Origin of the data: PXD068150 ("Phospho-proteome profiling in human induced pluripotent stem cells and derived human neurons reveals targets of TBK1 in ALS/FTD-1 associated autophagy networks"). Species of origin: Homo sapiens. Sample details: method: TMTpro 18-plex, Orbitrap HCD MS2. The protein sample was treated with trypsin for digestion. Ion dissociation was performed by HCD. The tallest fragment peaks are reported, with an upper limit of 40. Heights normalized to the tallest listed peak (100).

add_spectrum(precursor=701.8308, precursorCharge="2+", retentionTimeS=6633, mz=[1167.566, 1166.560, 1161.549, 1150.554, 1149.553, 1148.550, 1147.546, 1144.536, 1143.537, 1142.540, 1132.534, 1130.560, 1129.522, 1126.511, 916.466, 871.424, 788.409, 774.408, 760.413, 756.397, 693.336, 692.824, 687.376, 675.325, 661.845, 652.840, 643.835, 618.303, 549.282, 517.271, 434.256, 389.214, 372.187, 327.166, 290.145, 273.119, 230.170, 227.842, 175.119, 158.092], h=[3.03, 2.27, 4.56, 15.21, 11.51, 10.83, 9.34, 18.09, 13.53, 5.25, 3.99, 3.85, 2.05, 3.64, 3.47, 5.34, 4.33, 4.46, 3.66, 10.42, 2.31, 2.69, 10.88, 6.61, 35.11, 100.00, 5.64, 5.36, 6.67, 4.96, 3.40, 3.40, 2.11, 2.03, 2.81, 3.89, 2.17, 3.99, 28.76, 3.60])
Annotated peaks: 175.119: y_1, 290.145: y_2, 389.214: y_3, 517.271: y_4, 687.376: y_6, 434.256: b_1, 549.282: b_2, 158.092: y_1-17, 273.119: y_2-17, 372.187: y_3-17, 756.397: y_7-98, 871.424: y_8-98, 618.303: b_3-98, 675.325: b_4-98, 788.409: b_5-98, 916.466: b_6-98, 1130.560: b_8-98, 652.840: precursor-98^2, 692.824: precursor-18^2
Best hit: (tmtpro)-EDS(ph)GIQVDR [high]
Modified residues: a TMTpro tag on the N-terminus and phosphorylation on S3
Molecular formula: C48[13C]7H93N14[15N]2O24P
Mass error: +0.6 ppm
Cleavages seen: 7 of 8
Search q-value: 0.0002
Protein match: Gamma-tubulin complex component 5 (TUBGCP5, Q96RT8)
Species: Homo sapiens
Measured neutral mass: 1401.647 Da
Stretches of unproven order: G4-I5